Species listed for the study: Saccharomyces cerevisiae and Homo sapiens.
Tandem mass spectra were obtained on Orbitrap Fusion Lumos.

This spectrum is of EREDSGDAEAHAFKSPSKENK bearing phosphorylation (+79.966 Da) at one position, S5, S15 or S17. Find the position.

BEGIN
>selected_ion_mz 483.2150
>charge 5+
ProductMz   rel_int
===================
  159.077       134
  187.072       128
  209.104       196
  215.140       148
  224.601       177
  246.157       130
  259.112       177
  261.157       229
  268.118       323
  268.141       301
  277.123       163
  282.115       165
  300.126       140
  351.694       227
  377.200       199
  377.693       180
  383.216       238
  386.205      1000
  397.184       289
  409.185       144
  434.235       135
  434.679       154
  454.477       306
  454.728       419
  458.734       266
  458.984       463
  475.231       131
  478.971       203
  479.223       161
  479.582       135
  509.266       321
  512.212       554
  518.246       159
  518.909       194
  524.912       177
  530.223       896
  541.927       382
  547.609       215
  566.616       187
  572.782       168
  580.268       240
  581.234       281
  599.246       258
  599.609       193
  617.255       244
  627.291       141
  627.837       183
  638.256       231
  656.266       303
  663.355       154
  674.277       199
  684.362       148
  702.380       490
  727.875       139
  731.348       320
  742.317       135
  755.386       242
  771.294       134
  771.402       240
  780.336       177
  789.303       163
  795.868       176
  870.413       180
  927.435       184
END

The site that agrees with y6++ at 351.694 and y6 at 702.380 is S15 and not S17. The site that agrees with y14+++ at 541.927, y15+++ at 580.268 and b5 at 617.255 is S15 and not S5. The modification resides on S15; written in full, EREDSGDAEAHAFKS[+79.9663]PSKENK.

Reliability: near certain
Marked peaks: 159.08 (int(DA-CO)), 187.07 (int(DA)), 209.10 (int(AH)), 261.16 (y2), 268.14 (b2-H2O), 300.13 (b5-H2O++), 351.69 (y6++), 386.21 (y7-H3PO4++), 397.18 (b3-H2O), 409.19 (int(AEAH)), 475.23 (y12+++), 512.21 (b4-H2O), 518.25 (y13+++), 530.22 (b4), 541.93 (y14+++), 580.27 (y15+++), 599.25 (b11++), 617.26 (b5), 627.84 (y11-H3PO4++), 656.27 (b6-H2O), 663.36 (y12-H3PO4++), 674.28 (b6), 702.38 (y6), 727.88 (y13-H3PO4++), 771.29 (b7-H2O), 771.40 (y7-H3PO4), 789.30 (b7)